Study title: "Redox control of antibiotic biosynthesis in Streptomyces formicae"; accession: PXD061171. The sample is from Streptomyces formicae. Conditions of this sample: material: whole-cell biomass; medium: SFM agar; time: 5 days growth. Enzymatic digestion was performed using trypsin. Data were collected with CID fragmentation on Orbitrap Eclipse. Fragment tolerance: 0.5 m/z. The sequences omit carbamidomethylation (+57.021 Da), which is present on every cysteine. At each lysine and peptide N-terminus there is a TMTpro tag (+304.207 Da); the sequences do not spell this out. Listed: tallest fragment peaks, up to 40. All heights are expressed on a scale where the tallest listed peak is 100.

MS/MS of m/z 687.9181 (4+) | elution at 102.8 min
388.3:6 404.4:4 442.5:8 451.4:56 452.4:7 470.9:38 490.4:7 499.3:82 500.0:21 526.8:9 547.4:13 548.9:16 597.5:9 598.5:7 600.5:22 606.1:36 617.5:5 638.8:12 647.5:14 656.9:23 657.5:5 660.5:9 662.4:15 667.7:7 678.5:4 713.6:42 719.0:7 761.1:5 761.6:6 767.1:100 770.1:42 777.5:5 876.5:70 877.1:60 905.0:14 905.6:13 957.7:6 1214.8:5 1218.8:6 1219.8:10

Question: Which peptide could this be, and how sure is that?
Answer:
#1 VTTAM[Oxidation]DLFLLLNVGGKK - 0.99

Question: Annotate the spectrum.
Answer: 404.4 = b1; 442.5 = y2^2; 451.4 = y1; 452.4 = y1 isotope; 470.9 = y3^2; 499.3 = y4^2; 526.8 = b7^2; 548.9 = y5^2; 600.5 = b8^2; 606.1 = y6^2; 656.9 = b9^2; 662.4 = y7^2; 713.6 = b10^2; 719.0 = y8^2; 761.1 = b11-H2O^2; 770.1 = b11^2; 876.5 = b13^2; 905.0 = b14^2; 905.6 = y11^2

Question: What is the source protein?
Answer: O-methyltransferase (KY5_6672c, A0A291QIR9), residues 291 to 307.